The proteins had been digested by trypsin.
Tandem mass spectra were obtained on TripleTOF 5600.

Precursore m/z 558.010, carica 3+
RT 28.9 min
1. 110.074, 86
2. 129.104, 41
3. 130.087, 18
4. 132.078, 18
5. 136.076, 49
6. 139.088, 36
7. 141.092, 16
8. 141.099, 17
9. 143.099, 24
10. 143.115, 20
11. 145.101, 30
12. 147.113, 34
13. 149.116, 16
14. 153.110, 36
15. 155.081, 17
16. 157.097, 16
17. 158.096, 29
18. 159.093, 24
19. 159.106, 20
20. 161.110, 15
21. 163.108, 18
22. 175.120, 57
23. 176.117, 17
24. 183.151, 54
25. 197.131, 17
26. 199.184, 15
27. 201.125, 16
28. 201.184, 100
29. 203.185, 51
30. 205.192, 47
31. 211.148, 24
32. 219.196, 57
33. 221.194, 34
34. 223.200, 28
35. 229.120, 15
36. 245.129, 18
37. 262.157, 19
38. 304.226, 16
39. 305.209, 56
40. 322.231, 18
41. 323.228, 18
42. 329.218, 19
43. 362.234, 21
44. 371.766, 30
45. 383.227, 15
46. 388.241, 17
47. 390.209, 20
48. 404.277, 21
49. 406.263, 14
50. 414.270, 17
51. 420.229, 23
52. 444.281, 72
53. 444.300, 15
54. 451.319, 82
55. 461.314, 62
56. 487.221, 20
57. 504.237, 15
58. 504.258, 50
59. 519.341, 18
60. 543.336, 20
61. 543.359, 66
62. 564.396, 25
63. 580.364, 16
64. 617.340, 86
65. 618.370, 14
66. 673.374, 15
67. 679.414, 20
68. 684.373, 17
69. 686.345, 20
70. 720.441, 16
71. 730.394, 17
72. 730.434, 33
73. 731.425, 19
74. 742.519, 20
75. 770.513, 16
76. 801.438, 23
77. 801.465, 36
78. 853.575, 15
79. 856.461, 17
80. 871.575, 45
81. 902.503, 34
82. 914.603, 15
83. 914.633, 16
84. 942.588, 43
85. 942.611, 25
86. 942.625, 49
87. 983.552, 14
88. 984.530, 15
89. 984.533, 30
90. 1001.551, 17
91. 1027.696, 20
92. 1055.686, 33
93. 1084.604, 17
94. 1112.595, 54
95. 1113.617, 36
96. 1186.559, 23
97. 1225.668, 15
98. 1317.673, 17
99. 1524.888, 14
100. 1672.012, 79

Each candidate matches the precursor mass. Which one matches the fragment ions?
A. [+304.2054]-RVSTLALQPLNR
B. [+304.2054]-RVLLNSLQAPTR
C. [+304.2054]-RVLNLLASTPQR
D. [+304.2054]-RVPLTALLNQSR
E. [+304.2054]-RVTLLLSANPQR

Best fit: D
Matched b and y ions per candidate: 2 for A, 2 for B, 2 for C, 13 for D and 3 for E.

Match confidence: confident
What each peak is:
* 175.120 = y1
* 245.129 = y2-NH3
* 262.157 = y2
* 329.218 = b3++
* 390.209 = y3
* 461.314 = b1
* 487.221 = y4-NH3
* 504.258 = y4
* 519.341 = b7-H2O++
* 543.359 = b2-NH3
* 617.340 = y5
* 730.434 = y6
* 770.513 = b4
* 801.465 = y7
* 853.575 = b5-H2O
* 871.575 = b5
* 902.503 = y8
* 942.611 = b6
* 1027.696 = a7
* 1055.686 = b7